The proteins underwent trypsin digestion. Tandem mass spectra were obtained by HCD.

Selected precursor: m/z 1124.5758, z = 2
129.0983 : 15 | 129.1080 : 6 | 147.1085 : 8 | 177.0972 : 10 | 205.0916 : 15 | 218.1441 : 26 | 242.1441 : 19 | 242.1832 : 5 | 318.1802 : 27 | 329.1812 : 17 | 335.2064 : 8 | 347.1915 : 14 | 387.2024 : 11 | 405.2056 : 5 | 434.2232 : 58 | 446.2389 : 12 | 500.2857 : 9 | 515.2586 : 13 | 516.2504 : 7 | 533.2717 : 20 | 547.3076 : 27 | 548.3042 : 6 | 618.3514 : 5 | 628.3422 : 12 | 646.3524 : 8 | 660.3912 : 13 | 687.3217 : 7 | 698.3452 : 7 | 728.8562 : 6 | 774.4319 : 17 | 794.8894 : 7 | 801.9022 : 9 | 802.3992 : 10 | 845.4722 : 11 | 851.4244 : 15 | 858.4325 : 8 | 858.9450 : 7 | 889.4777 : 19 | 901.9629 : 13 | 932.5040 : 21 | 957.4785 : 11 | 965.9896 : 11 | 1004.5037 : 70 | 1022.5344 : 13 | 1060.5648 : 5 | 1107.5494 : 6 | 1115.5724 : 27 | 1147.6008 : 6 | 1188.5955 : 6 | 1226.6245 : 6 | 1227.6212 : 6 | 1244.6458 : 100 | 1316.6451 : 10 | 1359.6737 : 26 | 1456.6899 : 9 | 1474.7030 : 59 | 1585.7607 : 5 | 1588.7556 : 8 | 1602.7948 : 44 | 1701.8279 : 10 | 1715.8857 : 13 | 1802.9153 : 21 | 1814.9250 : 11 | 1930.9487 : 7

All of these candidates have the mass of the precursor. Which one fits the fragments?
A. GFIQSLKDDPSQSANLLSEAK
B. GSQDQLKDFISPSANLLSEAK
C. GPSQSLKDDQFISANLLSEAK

Selected: A, GFIQSLKDDPSQSANLLSEAK. b and y ions with a match: 32 for A, 14 for B and 14 for C.

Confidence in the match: secure
Interpreted peaks: 318.18 -> b_3, 329.18 -> y_3-H2O, 347.19 -> y_3, 434.22 -> y_4, 446.24 -> b_4, 515.26 -> b_5-H2O, 516.25 -> b_5-NH3, 533.27 -> b_5, 547.31 -> y_5, 628.34 -> b_6-H2O, 646.35 -> b_6, 660.39 -> y_6, 728.86 -> b_14-H2O²⁺, 774.43 -> y_7, 794.89 -> b_15²⁺, 801.90 -> y_15²⁺, 802.40 -> y_15²⁺ iso1, 845.47 -> y_8, 851.42 -> b_16²⁺, 889.48 -> b_8, 901.96 -> y_17²⁺, 932.50 -> y_9, 957.48 -> y_18-NH3²⁺, 965.99 -> y_18²⁺, 1004.50 -> b_9, 1022.53 -> y_19²⁺, 1060.56 -> y_10, 1115.57 -> prec-H2O²⁺, 1147.60 -> y_11, 1188.60 -> b_11, 1226.62 -> y_12-H2O, 1227.62 -> y_12-NH3, 1244.65 -> y_12, 1316.65 -> b_12, 1359.67 -> y_13, 1456.69 -> b_14-H2O, 1474.70 -> b_14, 1585.76 -> y_15-NH3, 1588.76 -> b_15, 1602.79 -> y_15, 1701.83 -> b_16, 1715.89 -> y_16, 1802.92 -> y_17, 1814.93 -> b_17